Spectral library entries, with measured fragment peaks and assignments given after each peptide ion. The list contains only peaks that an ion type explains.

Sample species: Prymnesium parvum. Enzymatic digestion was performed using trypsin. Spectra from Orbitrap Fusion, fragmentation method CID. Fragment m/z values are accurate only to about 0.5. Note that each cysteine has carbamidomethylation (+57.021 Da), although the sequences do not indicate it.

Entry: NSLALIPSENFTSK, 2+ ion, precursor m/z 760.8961
- 909.5 ; intensité 100 y8
- 612.4 ; intensité 44 b6
- 1022.5 ; intensité 18 y9
- 594.4 ; intensité 15 b6-H2O
- 499.3 ; intensité 12 b5
- 1135.6 ; intensité 9 y10
- 1206.7 ; intensité 6 y11
- 386.2 ; intensité 5 b4
- 481.3 ; intensité 5 b5-H2O
- 584.4 ; intensité 4 a6
- 315.1 ; intensité 3 b3
- 751.9 ; intensité 2 parent-H2O++
- 471.4 ; intensité 2 a5
- 368.2 ; intensité 2 b4-H2O
- 910.6 ; intensité 1 y8 13C
Match probability: 0.99

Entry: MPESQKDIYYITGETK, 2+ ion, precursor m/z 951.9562
- 1202.6 ; intensité 100 y10
- 943.4 ; intensité 73 parent-H2O++
- 974.5 ; intensité 73 y8
- 535.3 ; intensité 67 y5
- 886.5 ; intensité 59 y15++
- 1368.8 ; intensité 49 b11
- 929.6 ; intensité 49 b8
- 811.5 ; intensité 48 y7
- 1545.8 ; intensité 47 y13
- 1655.7 ; intensité 45 b14
- 773.6 ; intensité 41 y13++
- 1087.6 ; intensité 38 y9
- 1369.7 ; intensité 36 b11 13C
- 1330.8 ; intensité 35 y11
- 1546.8 ; intensité 32 y13 13C
- 701.2 ; intensité 29 b6
- 1255.6 ; intensité 28 b10
- 838.1 ; intensité 27 y14++
- 930.5 ; intensité 24 b8 13C
- 555.3 ; intensité 21 b5-H2O
- 975.5 ; intensité 18 y8 13C
- 1656.8 ; intensité 17 b14 13C
- 1092.4 ; intensité 17 b9
- 1256.5 ; intensité 16 b10 13C
- 1674.8 ; intensité 16 y14
- 434.1 ; intensité 14 y4
- 798.3 ; intensité 14 b7-H2O
- 1088.5 ; intensité 13 y9 13C
- 630.4 ; intensité 13 y6-H2O
- 683.3 ; intensité 12 b6-H2O
Match probability: 0.99